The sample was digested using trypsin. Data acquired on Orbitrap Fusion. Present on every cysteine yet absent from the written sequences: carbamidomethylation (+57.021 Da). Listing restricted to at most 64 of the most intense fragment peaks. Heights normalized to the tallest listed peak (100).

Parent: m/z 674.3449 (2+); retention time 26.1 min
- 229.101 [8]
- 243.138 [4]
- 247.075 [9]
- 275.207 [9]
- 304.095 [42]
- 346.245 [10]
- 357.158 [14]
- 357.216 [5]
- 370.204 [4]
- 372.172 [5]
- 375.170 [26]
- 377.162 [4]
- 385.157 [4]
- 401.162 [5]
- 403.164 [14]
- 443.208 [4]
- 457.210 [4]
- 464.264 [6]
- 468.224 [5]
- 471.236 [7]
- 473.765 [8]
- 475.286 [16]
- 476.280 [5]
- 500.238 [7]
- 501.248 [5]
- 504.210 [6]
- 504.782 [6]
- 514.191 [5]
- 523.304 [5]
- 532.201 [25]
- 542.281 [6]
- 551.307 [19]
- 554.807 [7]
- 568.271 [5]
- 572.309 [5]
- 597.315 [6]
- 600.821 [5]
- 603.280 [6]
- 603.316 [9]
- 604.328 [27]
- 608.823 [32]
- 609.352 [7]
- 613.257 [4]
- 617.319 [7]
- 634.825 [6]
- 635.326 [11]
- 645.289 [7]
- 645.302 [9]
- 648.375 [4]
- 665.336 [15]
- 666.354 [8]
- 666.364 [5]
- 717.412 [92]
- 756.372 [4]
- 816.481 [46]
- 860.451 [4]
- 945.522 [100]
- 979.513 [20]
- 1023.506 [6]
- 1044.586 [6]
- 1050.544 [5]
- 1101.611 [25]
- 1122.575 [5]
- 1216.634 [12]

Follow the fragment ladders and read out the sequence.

Precursor (2+) at m/z 674.3449: neutral mass 1346.675 Da.

The y ladder begins at 19.018 (water plus a proton) and is read from the C-terminus:
y2 275.207: +256.189 = perhaps K + K
y3 346.245: +71.038 = A
y4 475.286: +129.041 = E
y5 604.328: +129.042 = E
y6 717.412: +113.084 = L/I
y7 816.481: +99.069 = V
y8 945.522: +129.041 = E
y9 1044.586: +99.064 = V
y10 1101.611: +57.025 = G
y11 1216.634: +115.023 = D
MH+ - last y ion: 131.05 = M

Take a proton (1.007) as the start and read the b series from the N-terminus:
b2 247.075: +246.068 = maybe D + M; order not shown
b3 304.095: +57.020 = G
b4 403.164: +99.069 = V
b5 532.201: +129.037 = E

Putting the steps together: MDGVEVLEEA{256.189}. This is not a full sequence. Each L may be isoleucine.

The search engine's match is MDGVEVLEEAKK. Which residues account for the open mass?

The gap of 256.189 is KK, calculated 256.190.
The whole peptide comes to 1346.675 Da, against 1346.675 measured.

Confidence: 99%
Explained peaks: 945.52 [y8] | 717.41 [y6] | 816.48 [y7] | 304.10 [b3] | 608.82 [y11^2+] | 604.33 [y5] | 375.17 [a4] | 1101.61 [y10] | 532.20 [b5] | 551.31 [y10^2+] | 475.29 [y4] | 665.34 [prec-H2O^2+] | 403.16 [b4] | 1216.63 [y11] | 346.25 [y3] | 247.08 [b2] | 275.21 [y2] | 1044.59 [y9] | 464.26 [y8-H2O^2+] | 504.21 [a5] | 514.19 [b5-H2O] | 372.17 [internal LEE] | 401.16 [internal DGVE] | 613.26 [b6-H2O] | 385.16 [b4-H2O]